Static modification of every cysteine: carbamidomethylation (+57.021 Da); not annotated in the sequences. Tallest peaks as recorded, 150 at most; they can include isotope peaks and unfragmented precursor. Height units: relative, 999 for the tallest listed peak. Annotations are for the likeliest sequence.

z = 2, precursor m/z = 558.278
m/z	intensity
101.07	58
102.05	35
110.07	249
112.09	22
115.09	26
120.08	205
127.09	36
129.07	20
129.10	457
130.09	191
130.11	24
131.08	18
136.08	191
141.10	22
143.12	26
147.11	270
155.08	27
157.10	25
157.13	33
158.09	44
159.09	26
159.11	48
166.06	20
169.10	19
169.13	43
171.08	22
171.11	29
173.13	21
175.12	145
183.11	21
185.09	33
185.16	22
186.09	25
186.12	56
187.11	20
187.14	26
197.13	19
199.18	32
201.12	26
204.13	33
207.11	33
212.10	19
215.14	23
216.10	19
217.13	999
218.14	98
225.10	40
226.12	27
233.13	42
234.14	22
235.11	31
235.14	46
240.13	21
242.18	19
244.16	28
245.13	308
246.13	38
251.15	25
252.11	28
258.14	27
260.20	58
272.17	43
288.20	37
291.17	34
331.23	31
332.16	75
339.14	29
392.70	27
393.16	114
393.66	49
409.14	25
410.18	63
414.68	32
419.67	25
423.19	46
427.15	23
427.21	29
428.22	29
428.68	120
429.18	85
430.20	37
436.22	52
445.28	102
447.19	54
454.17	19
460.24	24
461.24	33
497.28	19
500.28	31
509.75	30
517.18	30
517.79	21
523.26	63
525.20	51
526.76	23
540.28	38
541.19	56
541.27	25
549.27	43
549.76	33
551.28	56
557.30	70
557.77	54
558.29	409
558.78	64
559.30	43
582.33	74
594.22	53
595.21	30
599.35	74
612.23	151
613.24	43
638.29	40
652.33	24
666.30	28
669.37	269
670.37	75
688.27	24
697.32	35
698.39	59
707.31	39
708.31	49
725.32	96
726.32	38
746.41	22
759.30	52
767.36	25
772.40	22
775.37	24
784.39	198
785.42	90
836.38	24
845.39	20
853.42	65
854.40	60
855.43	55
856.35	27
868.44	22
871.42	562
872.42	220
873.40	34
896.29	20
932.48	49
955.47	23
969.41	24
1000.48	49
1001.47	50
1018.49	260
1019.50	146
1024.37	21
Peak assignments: 110.07 immonium H | 120.08 immonium F | 129.10 y1-H2O | 130.09 y1-NH3 | 130.11 y1-H2O isotope | 147.11 y1 | 158.09 int(NA-CO) | 186.09 int(NA) | 207.11 int(FS-CO) | 217.13 a2 | 218.14 a2 isotope | 225.10 int(SH) | 235.11 int(FS) | 242.18 y2-H2O | 245.13 b2 | 246.13 b2 isotope | 252.11 int(HN) | 260.20 y2 | 331.23 y3 | 332.16 b3 | 339.14 int(SHN) | 392.70 y7²⁺ | 393.16 b7²⁺ | 393.66 b7²⁺ isotope | 410.18 int(SHNA) | 419.67 b8-H2O²⁺ | 427.15 int(SN[Deamidated]SH) | 427.21 y8-H2O²⁺ | 428.68 b8²⁺ | 429.18 b8²⁺ isotope | 436.22 y8²⁺ | 445.28 y4 | 447.19 b4 | 454.17 int(N[Deamidated]SHN) | 509.75 y9²⁺ | 549.27 precursor-H2O²⁺ | 549.76 precursor-NH3²⁺ | 582.33 y5 | 652.33 y6-NH3 | 669.37 y6 | 670.37 y6 isotope | 767.36 y7-NH3 | 784.39 y7 | 853.42 y8-H2O | 854.40 y8-NH3 | 856.35 b8 | 871.42 y8 | 872.42 y8 isotope | 1000.48 y9-H2O | 1001.47 y9-NH3 | 1018.49 y9 | 1019.50 y9 isotope
First choice: PFSN[Deamidated]SHNALK
Assignment confidence: 0.99
Mods: deamidation on N4; Monoisotopic mass: 1114.5407 Da; Matched intensity: 60%; From protein: Creatine kinase B-type (CKB, P12277); Measured neutral mass: 1114.541 Da; Order taken from the database: none

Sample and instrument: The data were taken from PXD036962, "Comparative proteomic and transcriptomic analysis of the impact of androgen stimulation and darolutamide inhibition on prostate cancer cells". Organism(s): Homo sapiens. Sample conditions: strain: VCaP; material: prostate cancer cell line. The proteins were cleaved with trypsin. Acquired on Q Exactive Plus with HCD.